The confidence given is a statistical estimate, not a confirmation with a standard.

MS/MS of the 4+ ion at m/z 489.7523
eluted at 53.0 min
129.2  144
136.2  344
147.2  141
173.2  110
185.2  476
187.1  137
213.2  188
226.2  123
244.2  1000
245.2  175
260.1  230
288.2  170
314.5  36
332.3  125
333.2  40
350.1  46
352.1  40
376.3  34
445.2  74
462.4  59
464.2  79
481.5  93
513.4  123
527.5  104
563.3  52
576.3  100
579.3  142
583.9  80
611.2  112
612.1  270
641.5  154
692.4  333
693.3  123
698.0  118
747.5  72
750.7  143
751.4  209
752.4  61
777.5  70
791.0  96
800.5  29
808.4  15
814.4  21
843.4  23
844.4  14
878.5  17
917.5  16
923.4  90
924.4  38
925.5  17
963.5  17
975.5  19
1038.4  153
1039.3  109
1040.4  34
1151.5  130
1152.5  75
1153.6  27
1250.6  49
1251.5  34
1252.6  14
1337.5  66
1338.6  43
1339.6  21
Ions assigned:
y1 +K: 147.2
y2 +P: 244.2
y7: 843.4
y10 2+ +GEH: 583.9
y11 2+ +D: 641.5
y12 2+ +L: 698.0
y13 2+ +V: 747.5
y14 2+ +S: 791.0
b2 +LV: 213.2
b3 +Y: 376.3
b11: 1250.6
y1-H2O: 129.2
y2-H2O: 226.2
b4-H2O: 445.2
a2: 185.2
immonium Y: 136.2
y7 M+1: 844.4
b11 M+1: 1251.5
Proposed sequence: LVYSVLDGEHHFTVDPK
Estimated probability: 0.99
Bonds covered: 10 of 16
Protein match: Cadherin-22 (Cdh22, Q9WTP5)
Position in protein: 203-219
Residues whose order the peaks leave open: L1-V2, G8-H10, F12-D15

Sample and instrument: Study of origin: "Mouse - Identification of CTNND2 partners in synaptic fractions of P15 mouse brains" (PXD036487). The sample under study is from Mus musculus. Recorded for this sample: strain: Swiss; material: brain synaptic membrane fraction; time: postnatal day 15. The proteins underwent trypsin digestion. Mass spectrometer: Orbitrap Fusion. Fragmentation method: HCD. Low-resolution MS/MS; allow 0.5 m/z on fragment masses.